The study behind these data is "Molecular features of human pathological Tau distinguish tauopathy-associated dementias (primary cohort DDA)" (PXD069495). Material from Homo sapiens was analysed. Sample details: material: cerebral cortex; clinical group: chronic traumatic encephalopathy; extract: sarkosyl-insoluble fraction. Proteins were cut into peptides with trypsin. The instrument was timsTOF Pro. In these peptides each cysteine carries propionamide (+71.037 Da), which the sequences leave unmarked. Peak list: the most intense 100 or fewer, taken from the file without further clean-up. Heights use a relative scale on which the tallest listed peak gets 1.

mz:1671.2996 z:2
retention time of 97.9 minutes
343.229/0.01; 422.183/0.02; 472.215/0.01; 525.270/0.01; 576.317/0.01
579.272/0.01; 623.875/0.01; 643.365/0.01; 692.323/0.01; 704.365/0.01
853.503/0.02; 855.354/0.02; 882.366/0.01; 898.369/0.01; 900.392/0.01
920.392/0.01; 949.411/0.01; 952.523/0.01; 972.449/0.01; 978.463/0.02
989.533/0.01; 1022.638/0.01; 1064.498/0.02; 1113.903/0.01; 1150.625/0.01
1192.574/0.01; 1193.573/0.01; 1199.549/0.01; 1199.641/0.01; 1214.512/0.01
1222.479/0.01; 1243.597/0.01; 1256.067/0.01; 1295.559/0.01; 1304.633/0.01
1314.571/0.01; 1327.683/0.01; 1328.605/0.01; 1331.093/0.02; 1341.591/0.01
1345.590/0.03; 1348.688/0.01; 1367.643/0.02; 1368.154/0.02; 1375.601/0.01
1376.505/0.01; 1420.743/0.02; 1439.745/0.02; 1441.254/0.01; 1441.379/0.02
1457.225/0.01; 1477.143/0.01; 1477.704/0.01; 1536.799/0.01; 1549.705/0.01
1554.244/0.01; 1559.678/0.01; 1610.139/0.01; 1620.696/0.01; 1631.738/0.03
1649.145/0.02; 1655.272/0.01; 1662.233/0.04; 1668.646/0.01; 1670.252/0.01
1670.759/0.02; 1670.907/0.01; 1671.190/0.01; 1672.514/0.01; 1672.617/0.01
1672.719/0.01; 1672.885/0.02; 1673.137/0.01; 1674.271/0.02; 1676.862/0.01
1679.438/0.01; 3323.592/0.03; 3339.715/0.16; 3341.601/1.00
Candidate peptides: {"GEAVDEGEIAENLPEQEILIQSVCETMVPK": "low", "DGGPQGFLGSADVATINSTGITLSLSSEESESSK": "very low"}
More than one peptide fits the precursor and some of the fragments.
Matched peaks, taking the likeliest candidate:
343.229 y3
704.365 y6
1064.498 y9
1192.574 y10
900.392 b9
1214.512 b12
3341.601 p
1193.573 y10 isotope